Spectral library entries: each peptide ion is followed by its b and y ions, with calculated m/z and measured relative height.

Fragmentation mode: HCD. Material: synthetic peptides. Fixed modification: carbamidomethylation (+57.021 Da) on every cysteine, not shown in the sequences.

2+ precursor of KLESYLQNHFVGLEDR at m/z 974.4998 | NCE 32
175.119	811	y1
242.186	140	b2
290.146	538	y2
371.229	254	b3
419.188	203	y3
458.261	81	b4
532.273	100	y4
589.294	999	y5
621.324	232	b5
664.341	185	y11^2
688.362	645	y6
734.408	255	b6
745.873	128	y12^2
789.389	204	y13^2
835.431	752	y7
853.910	554	y14^2
862.467	165	b7
910.452	462	y15^2
972.490	649	y8
976.510	153	b8
1086.533	866	y9
1113.569	236	b9
1214.591	794	y10
1260.637	272	b10
1327.675	791	y11
1359.706	230	b11
1490.739	283	y12
1529.811	73	b13
1577.771	428	y13
1658.854	107	b14
1706.813	226	y14
1773.881	135	b15

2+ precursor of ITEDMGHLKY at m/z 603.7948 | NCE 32
182.081	999	y1
215.139	108	b2
310.176	114	y2
423.260	48	y3
547.253	52	y9^2
617.341	57	y5
748.381	87	y6
784.329	118	b7
863.408	114	y7
992.451	202	y8
1093.498	273	y9

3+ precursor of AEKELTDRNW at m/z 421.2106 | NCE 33
201.087	170	b2
205.097	87	y1
229.616	11	b4^2
319.140	43	y2
329.182	83	b3
336.682	10	b6^2
346.162	13	y5^2
394.195	26	b7^2
402.704	5	y6^2
458.225	418	b4
475.241	387	y3
529.267	45	b9^2
531.272	146	y8^2
571.309	129	b5
590.268	999	y4
595.794	26	y9^2
691.316	735	y5
787.383	52	b7
804.400	310	y6
933.442	308	y7

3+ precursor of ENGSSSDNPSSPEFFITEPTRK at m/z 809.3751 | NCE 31
147.113	33	y1
244.093	105	b2
301.114	57	b3
303.214	25	y2
366.206	50	y6^2
388.146	35	b4
404.262	14	y3
422.748	61	y7^2
496.282	44	y8^2
501.314	478	y4
569.816	42	y9^2
630.357	176	y5
634.338	35	y10^2
677.237	17	b7
682.864	403	y11^2
726.380	192	y12^2
731.405	617	y6
769.896	100	y13^2
791.280	18	b8
818.422	999	y14^2
844.489	347	y7
875.444	237	y15^2
932.957	86	y16^2
976.473	187	y17^2
991.557	247	y8
1019.989	151	y18^2
1062.397	38	b11
1063.505	51	y19^2
1092.016	97	y20^2
1138.625	163	y9
1267.668	55	y10
1288.492	28	b13
1364.721	417	y11
1435.561	19	b14
1451.753	78	y12
1538.785	45	y13
1635.838	56	y14

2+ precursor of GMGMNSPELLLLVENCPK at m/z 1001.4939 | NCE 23
147.113	8	y1
189.069	11	b2
244.166	175	y2
246.091	78	b3
377.131	87	b4
404.196	141	y3
491.174	143	b5
518.239	199	y4
578.206	452	b6
647.282	731	y5
675.259	15	b7
712.895	124	y12^2
746.350	645	y6
756.411	62	y13^2
804.302	65	b8
813.432	93	y14^2
859.434	677	y7
878.952	58	y15^2
907.463	278	y16^2
917.386	195	b9
972.518	692	y8
972.983	39	y17^2
1030.470	272	b10
1085.602	400	y9
1143.554	294	b11
1198.686	151	y10
1256.638	193	b12
1327.729	62	y11
1355.706	176	b13
1424.782	999	y12
1484.749	39	b14
1511.814	265	y13
1598.792	18	b15
1625.857	131	y14
1758.822	19	b16

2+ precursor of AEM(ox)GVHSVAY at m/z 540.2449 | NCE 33
182.081	999	y1
201.087	325	b2
253.118	401	y2
321.139	51	b6^2
348.122	49	b3
364.655	135	b7^2
405.144	25	b4
414.189	55	b8^2
439.219	6	y4
440.205	27	y8^2
449.708	15	b9^2
504.212	45	b5
504.726	5	y9^2
576.278	100	y5
641.271	116	b6
675.346	14	y6
728.303	200	b7
732.367	63	y7
827.372	182	b8
879.403	128	y8
898.409	183	b9
1008.445	8	y9

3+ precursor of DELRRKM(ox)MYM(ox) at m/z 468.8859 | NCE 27
166.053	503	y1
245.077	34	b2
329.117	79	y2
335.685	12	b5^2
399.733	26	b6^2
473.250	45	b7^2
538.771	163	b8^2
580.790	57	y8^2
620.302	999	b9^2

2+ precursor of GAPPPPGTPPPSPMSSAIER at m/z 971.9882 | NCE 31
175.119	48	y1
226.119	68	b3
304.162	5	y2
323.171	60	b4
417.246	4	y3
420.224	17	b5
488.283	4	y4
537.766	12	y10^2
574.298	9	b7
575.315	7	y5
586.292	87	y11^2
634.819	279	y12^2
662.347	8	y6
675.346	63	b8
685.343	6	y13^2
762.380	63	y15^2
793.387	6	y7
810.906	968	y16^2
859.433	574	y17^2
890.440	43	y8
907.959	999	y18^2
977.472	8	y9
1074.525	55	y10
1171.578	112	y11
1268.630	585	y12
1369.678	27	y13
1426.699	36	y14
1523.752	139	y15
1620.805	210	y16
1717.858	47	y17